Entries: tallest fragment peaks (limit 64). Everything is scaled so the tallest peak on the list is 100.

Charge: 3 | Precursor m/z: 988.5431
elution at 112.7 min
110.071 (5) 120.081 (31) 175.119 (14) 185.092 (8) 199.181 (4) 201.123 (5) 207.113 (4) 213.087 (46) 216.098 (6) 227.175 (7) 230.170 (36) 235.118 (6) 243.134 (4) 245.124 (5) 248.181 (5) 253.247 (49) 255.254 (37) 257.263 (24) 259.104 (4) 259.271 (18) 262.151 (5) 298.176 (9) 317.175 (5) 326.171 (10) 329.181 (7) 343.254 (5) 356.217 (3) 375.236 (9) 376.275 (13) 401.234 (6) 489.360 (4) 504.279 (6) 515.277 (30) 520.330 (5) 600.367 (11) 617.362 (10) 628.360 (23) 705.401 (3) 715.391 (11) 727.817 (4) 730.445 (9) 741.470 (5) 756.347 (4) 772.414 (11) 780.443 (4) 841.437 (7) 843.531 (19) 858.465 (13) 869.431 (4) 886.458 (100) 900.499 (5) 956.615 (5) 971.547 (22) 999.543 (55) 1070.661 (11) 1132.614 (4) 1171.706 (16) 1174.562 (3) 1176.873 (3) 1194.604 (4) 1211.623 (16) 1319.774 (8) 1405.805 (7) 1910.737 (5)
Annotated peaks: 175.119: y1 | 262.151: y2 | 375.236: y3 | 504.279: y4 | 617.362: y5 | 730.445: y6 | 843.531: y7 | 956.615: y8 | 1070.661: y9 | 1171.706: y10 | 1405.805: y12 | 401.234: b2 | 515.277: b3 | 628.360: b4 | 715.391: b5 | 772.414: b6 | 886.458: b7 | 999.543: b8 | 1211.623: b10 | 245.124: y2-NH3 | 869.431: b7-NH3 | 1194.604: b10-NH3 | 600.367: a4 | 858.465: a7 | 971.547: a8 | 185.092: int(PD-CO) | 199.181: int(LI-CO) | 201.123: int(LS) | 213.087: int(PD) | 216.098: int(TN) | 227.175: int(LI) | 243.134: int(LE) | 259.104: int(SGN) | 326.171: int(IPD) | 329.181: int(TNL) | 356.217: int(ILE) | 120.081: Imm-F | 230.170: whole tag
Best hit: [TMT6plex]-GNNLSGNIPDIFSSFTNLIILELSR
Match probability: 0.99
Modifications: a TMT 6/10/11-plex tag on the N-terminus
Calculated mass: 2962.5967 Da
Precursor error: +3.6 ppm
Intensity explained: 71%
Cleavages seen: 19 of 24
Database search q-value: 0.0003
Protein: Leucine-rich repeat-containing N-terminal plant-type domain-containing protein (KIW84_056461, A0A9D5AJQ2)
Location: 221-245
Order not fixed by the main ion series: G1-N2, P9-D10, I11-S13, S14-F15

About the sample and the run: The sample was prepared from Lathyrus oleraceus subsp. oleraceus. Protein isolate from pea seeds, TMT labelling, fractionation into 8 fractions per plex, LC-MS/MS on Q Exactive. Sample details: material: seed protein isolate. Proteolytic enzyme: trypsin. Instrument = Q Exactive.